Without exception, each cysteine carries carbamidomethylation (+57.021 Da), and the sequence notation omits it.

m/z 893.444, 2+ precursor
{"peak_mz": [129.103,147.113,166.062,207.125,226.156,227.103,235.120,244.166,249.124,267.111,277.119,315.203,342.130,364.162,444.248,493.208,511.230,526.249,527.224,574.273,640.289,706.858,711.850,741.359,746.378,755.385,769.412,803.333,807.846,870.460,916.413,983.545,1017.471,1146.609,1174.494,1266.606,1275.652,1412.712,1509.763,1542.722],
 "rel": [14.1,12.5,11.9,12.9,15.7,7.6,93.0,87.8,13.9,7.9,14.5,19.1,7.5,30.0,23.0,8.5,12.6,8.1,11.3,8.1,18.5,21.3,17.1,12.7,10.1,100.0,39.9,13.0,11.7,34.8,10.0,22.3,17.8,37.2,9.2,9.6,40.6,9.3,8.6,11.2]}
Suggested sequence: FEPHEYLTPIDEAPK (99%)
Modified residues: none; Explained intensity: 88%; Bond coverage: 11 of 14; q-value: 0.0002; Protein's organism: Nematostella vectensis; Order not shown by the fragments: F1-E2, P9-D11
Peak identities: 129.103 y1-H2O, 147.113 y1, 207.125 PH-CO internal, 226.156 y2-H2O, 227.103 EP internal, 235.120 PH internal, 244.166 y2, 249.124 a2, 267.111 HE internal, 277.119 b2, 315.203 y3, 364.162 EPH internal, 444.248 y4, 493.208 EPHE internal, 511.230 b4, 526.249 PIDEA internal, 527.224 PHEY internal, 706.858 y12^2+, 741.359 PHEYLT internal, 746.378 y13-H2O^2+, 755.385 y13^2+, 769.412 y7, 803.333 b6, 870.460 y8, 983.545 y9, 1017.471 b8, 1146.609 y10, 1275.652 y11, 1412.712 y12, 1509.763 y13, 1542.722 b13

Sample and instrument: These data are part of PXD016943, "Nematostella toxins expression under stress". Sampled organism(s): Nematostella vectensis. The study asks how abiotic stress affects venom (toxin) production in the sea anemone Nematostella vectensis from populations along a latitudinal cline. For proteomics, female polyps from a Massachusetts and a North Carolina population were exposed to a combined stress (heat, salinity, UV) or kept at control conditions, and their proteomes were compared by label-free quantification, with control and stress samples run in pairs and technical triplicates. Sample conditions: material: whole polyps (3 females pooled); strain: North Carolina population; treatment: control (20 °C, normal conditions). Protein cleavage by trypsin. How were the spectra acquired? On Q Exactive, using HCD.